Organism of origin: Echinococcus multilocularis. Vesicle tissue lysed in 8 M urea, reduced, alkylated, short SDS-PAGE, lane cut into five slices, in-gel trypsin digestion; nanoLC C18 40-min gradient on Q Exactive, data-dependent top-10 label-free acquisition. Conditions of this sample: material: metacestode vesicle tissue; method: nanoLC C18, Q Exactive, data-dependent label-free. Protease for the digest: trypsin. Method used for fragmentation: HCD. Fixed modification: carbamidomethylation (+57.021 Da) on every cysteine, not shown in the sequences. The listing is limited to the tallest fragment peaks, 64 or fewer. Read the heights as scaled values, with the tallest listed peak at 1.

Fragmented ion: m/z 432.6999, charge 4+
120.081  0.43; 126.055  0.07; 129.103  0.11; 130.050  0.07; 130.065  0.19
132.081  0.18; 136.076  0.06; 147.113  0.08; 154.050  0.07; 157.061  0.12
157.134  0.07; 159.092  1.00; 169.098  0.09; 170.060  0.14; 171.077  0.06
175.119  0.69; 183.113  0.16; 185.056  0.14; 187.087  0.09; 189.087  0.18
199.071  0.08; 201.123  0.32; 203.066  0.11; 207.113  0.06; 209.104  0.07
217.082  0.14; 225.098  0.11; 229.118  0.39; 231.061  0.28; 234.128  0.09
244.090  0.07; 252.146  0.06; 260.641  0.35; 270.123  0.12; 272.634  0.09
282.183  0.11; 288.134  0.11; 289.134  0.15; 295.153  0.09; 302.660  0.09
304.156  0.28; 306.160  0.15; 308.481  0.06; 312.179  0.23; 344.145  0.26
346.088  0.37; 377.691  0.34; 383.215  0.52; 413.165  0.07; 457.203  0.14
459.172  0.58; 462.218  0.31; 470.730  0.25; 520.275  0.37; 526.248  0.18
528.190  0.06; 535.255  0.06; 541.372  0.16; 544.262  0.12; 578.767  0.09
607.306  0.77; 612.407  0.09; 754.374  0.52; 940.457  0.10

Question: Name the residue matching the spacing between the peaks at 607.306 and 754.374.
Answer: Here the gap is 147.068, a match for phenylalanine (F) with its residue mass of 147.068.

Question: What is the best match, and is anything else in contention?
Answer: LDDDISEWFSHAHR (prob. 99%)

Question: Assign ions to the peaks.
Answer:
mz,ion
120.081,Imm-F
159.092,Imm-W
175.119,y1
189.087,internal-SE-CO
199.071,internal-SE-H2O
201.123,a2
203.066,internal-DD-CO
209.104,internal-HA
217.082,internal-SE
225.098,internal-SH
229.118,b2
231.061,internal-DD
260.641,y4++
295.153,y2-NH3
304.156,y5++
312.179,y2
344.145,b3
346.088,internal-DDD
377.691,y6++
383.215,y3
459.172,b4
462.218,y11+++
470.730,y7++
520.275,y4
526.248,y8-H2O++
535.255,y8++
578.767,y9++
607.306,y5
754.374,y6
940.457,y7

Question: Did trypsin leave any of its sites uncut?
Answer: Zero.

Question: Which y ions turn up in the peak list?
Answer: y1, y2, y3, y4, y5, y6, y7, y8, y9 and y11.

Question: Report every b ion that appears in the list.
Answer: b2, b3 and b4.